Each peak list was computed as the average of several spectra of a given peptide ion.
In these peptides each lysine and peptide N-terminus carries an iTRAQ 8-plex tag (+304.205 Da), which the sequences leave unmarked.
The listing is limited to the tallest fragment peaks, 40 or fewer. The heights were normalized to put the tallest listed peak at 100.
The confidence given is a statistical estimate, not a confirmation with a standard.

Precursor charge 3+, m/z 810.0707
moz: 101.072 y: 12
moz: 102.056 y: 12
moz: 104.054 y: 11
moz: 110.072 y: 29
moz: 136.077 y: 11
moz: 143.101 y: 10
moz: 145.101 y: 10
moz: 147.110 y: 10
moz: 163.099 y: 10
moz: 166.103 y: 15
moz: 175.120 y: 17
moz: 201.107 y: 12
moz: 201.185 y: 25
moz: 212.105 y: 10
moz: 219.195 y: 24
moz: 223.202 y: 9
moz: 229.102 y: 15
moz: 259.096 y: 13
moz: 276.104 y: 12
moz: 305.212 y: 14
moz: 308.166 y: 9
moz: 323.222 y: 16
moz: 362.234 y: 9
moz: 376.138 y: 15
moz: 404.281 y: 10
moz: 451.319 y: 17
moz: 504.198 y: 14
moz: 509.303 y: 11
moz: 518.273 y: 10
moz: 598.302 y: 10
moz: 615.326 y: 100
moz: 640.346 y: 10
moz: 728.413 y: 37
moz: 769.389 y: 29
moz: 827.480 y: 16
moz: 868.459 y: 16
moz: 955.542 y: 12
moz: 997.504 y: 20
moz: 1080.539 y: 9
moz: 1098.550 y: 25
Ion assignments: 175.120 -> y1 +R | 518.273 -> y6 | 615.326 -> y7 +P | 308.166 -> y7^2 | 728.413 -> y8 +I | 827.480 -> y9 +V | 955.542 -> y10 +Q | 362.234 -> b1 +G | 509.303 -> b2 +F | 640.346 -> b3 +M | 769.389 -> b4 +E | 868.459 -> b5 +V | 997.504 -> b6 +E | 1098.550 -> b7 +T | 598.302 -> y7-NH3 | 1080.539 -> b7-H2O | 201.107 -> PM-CO internal | 212.105 -> PGG internal | 229.102 -> PM internal | 276.104 -> M[Oxidation]Q internal | 376.138 -> PMM[Oxidation] internal | 504.198 -> PMM[Oxidation]Q internal | 101.072 -> immonium Q | 102.056 -> immonium E | 104.054 -> immonium M | 305.212 -> tag ion
Candidate sequences:
1. GFMEVETPMM[Oxidation]QVIPGGASAR (low)
2. GFMEVETPM[Oxidation]MQVIPGGASAR (low)

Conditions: The sample was obtained from Escherichia coli. The spectra were recorded with HCD fragmentation.